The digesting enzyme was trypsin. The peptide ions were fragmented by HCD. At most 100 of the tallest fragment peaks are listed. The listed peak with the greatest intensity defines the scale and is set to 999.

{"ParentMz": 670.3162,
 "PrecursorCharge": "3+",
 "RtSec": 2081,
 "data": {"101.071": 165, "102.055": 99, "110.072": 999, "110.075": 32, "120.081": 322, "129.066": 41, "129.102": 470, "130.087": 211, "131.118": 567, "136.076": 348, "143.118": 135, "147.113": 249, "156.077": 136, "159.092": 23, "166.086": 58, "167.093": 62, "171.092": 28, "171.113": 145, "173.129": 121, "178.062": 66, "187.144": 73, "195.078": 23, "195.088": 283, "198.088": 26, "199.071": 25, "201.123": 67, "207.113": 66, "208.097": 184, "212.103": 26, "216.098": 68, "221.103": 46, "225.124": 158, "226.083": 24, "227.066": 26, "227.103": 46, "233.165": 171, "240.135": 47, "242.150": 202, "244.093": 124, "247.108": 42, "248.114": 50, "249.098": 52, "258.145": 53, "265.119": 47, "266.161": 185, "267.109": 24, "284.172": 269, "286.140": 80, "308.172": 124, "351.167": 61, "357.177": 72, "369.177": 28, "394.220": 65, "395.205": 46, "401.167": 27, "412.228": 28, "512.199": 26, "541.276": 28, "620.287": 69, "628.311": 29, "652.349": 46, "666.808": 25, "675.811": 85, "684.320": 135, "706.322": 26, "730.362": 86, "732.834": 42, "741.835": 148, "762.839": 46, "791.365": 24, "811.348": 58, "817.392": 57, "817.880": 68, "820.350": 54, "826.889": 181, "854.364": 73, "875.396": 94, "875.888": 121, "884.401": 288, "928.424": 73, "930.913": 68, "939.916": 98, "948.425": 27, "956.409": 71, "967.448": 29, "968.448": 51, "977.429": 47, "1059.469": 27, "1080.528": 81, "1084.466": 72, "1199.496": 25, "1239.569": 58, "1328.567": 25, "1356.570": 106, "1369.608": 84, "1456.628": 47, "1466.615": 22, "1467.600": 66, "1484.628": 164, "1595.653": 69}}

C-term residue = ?
Residue: lysine (K).

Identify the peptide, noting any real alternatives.
LQDGLDQYERYSEQHK, 99%

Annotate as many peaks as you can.
110.072: immonium H, 129.102: y1-H2O, 136.076: immonium Y, 884.401: y14²⁺, 284.172: y2, 147.113: y1, 130.087: y1-NH3, 242.150: b2, 266.161: y2-H2O, 826.889: y13²⁺, 101.071: immonium Q, 225.124: b2-NH3, 741.835: y11²⁺, 684.320: y10²⁺, 875.888: y14-NH3²⁺, 102.055: immonium E, 939.916: y15-NH3²⁺, 875.396: y14-H2O²⁺, 675.811: y10-NH3²⁺, 286.140: DGL internal, 357.177: b3, 620.287: y9²⁺, 817.880: y13-H2O²⁺, 394.220: y3-H2O, 1239.569: y9, 395.205: y3-NH3, 732.834: y11-H2O²⁺, 628.311: y5, 541.276: y4, 412.228: y3, 1059.469: y8-NH3, 401.167: DGLD internal, 948.425: y15²⁺, 791.365: y6

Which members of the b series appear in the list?
b2 and b3.

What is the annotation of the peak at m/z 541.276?
The ion at m/z 541.276 is y4, corresponding to the last 4 residues (EQHK), charge 1+.

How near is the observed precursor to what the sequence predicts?
Using the theoretical m/z of 670.3168, one obtains an error of -0.9 ppm.